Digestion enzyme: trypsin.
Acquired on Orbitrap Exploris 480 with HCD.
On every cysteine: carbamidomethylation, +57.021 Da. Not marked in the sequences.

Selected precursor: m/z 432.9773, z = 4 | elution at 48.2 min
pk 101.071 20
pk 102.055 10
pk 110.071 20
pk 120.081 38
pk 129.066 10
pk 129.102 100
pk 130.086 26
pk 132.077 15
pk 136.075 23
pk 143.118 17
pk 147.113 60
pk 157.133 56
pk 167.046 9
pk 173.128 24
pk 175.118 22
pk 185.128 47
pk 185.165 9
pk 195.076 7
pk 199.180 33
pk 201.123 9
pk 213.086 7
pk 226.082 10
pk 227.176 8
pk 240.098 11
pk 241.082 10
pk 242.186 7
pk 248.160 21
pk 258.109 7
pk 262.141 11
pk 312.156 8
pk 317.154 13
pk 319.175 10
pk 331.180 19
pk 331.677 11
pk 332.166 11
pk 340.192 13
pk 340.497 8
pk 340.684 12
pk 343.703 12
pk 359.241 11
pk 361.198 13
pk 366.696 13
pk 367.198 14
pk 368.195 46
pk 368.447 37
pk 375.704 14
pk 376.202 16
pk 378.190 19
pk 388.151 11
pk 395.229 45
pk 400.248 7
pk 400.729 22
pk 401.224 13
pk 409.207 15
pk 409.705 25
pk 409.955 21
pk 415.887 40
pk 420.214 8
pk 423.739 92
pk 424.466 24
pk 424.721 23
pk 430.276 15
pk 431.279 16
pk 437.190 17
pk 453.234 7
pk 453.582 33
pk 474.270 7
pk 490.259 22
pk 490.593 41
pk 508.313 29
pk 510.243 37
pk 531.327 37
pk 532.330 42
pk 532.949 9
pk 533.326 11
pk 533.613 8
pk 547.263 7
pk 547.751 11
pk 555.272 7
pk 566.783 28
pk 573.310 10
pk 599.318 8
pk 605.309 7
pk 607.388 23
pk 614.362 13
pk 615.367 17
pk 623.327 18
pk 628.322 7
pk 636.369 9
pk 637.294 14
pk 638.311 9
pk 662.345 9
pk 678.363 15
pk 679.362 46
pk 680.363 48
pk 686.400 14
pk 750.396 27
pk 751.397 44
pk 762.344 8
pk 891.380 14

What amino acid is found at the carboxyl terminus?
Lysine, symbol K.

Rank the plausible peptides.
NQQLLLKEESHFDK
Chance of being right: 99%

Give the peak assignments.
{"147.11": "y1", "262.14": "y2", "409.21": "y3", "317.15": "y5++", "762.34": "y6", "891.38": "y7", "510.24": "y8++", "340.50": "y8+++", "566.78": "y9++", "378.19": "y9+++", "623.33": "y10++", "415.89": "y10+++", "453.58": "y11+++", "129.10": "y1-H2O", "130.09": "y1-NH3", "437.19": "y7-H2O++", "226.08": "b2-NH3", "101.07": "Q immonium", "102.06": "E immonium", "110.07": "H immonium", "120.08": "F immonium"}

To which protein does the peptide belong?
Methylmalonyl-CoA mutase small subunit (BT_2091, Q8A5Z5, Bacteroides thetaiotaomicron), residues 371 to 384 (not unique: other genes encoding it, 4).

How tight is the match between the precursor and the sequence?
Using the theoretical m/z of 432.9783, one obtains an error of -2.4 ppm.

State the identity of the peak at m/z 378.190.
m/z 378.190 = y9+++; the last 9 residues (LKEESHFDK), charge 3+.

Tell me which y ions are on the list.
y1, y2, y3, y5, y6, y7, y8, y9, y10 and y11.